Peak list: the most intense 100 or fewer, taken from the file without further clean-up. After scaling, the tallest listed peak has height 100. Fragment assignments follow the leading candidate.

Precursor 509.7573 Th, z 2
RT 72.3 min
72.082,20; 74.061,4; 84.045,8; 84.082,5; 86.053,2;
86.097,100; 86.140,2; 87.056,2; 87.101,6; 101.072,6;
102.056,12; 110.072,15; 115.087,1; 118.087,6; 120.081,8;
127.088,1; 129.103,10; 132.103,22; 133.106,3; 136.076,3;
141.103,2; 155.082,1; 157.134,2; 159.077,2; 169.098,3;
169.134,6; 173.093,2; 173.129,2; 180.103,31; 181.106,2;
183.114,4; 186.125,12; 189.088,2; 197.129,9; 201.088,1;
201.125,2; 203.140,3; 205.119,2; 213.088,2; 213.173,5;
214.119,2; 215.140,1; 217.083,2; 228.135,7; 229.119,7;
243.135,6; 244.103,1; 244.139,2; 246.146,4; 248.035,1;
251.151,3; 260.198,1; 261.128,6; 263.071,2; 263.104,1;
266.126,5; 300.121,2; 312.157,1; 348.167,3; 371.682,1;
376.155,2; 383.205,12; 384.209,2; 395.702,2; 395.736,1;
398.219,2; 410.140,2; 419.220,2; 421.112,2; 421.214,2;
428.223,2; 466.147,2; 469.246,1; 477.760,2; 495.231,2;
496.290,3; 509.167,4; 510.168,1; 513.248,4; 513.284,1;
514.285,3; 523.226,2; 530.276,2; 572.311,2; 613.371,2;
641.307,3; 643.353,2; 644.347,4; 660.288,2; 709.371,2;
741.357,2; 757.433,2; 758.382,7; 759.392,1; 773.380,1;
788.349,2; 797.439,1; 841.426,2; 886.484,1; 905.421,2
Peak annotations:
  72.082 imm(V)
  84.045 imm(Q-NH3)
  86.097 imm(L/I)
  87.101 imm(L/I) M+1
  101.072 imm(Q)
  110.072 imm(H)
  118.087 y1
  120.081 imm(F)
  197.129 b2-CH4SO
  228.135 y2-H2O
  229.119 y2-NH3
  246.146 y2
  251.151 int(IH)
  261.128 b2
  263.071 int(M[Oxidation]D)
  263.104 int(DF)
  266.126 int(HQ)
  312.157 b3-CH4SO
  376.155 b3
  383.205 y3
  384.209 y3 M+1
  398.219 int(FIH)
  410.140 int(M[Oxidation]DF)
  477.760 precursor-CH4SO 2+
  495.231 a4
  496.290 y4
  513.248 int(DFIH)
  523.226 b4
  572.311 b5-CH4SO
  643.353 y5
  709.371 b6-CH4SO
  741.357 y6-NH3
  758.382 y6
  759.392 y6 M+1
  841.426 y7-CH4SO
  905.421 y7
Possible identities:
* LM[Oxidation]DFIHQV (99%)
Chemical formula: C46H71N11O13S
Calculated mass: 1017.4954 Da
Intensity explained: 55%
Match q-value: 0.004
From protein: Nuclear pore complex protein Nup133 (NUP133, Q8WUM0)
Location: 611-618
Species: Homo sapiens

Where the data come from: The biological source of the sample is Homo sapiens. Sample details: strain: HAP1; material: cultured cells; extract: HLA class I immunopeptides (W6/32 immunoprecipitation). Note that the peptides were measured with no protease digestion. Spectra were recorded on Q Exactive HF using HCD fragmentation.